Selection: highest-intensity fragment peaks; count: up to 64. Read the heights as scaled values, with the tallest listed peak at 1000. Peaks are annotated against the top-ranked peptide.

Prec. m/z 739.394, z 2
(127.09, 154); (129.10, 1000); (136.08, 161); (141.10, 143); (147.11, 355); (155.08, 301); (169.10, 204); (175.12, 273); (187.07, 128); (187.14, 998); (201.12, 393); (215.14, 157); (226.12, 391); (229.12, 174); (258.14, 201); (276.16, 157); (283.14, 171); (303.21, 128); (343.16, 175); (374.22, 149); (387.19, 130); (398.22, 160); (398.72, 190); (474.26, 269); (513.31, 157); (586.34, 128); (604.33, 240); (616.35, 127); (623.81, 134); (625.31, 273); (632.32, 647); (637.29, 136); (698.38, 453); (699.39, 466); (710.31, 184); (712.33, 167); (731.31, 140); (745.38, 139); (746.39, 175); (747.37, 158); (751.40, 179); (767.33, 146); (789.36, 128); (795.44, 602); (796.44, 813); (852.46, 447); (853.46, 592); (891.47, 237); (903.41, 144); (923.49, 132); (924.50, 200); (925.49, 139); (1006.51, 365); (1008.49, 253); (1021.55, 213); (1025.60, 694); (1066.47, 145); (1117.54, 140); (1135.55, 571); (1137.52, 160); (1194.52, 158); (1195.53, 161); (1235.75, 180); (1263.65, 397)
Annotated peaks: y1 +K (147.11); y2 +E (276.16); y5 +SLQ (604.33); y8 +SSL (891.47); y9 +D (1006.51); y10 +E (1135.55); y11 +K (1263.65); y11++ (632.32); b2 +TI (215.14); y1-H2O (129.10); y2-H2O (258.14); y3-NH3 (387.19); y10-H2O (1117.54); y11-NH3++ (623.81); a2 (187.14)
Likeliest peptide: TIKEDSSLSLQEK
Match probability: 99%
Other candidates: nothing close
Modified residues: none; Molecular formula: C62H108N16O25; Backbone bonds with an ion: 7 of 12; Taxon: Bos taurus; Measured neutral mass: 1476.773 Da; Residues whose order the peaks leave open: T1-I2, S6-L8, S9-Q11

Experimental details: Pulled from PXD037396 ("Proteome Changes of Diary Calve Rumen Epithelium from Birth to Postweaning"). The sample comes from Bos taurus. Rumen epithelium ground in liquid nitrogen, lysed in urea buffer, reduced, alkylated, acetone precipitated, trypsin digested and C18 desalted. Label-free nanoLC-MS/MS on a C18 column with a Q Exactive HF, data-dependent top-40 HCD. Recorded for this sample: strain: Holstein; material: rumen epithelium. Digestion was done with trypsin. Measured on Q Exactive HF (HCD).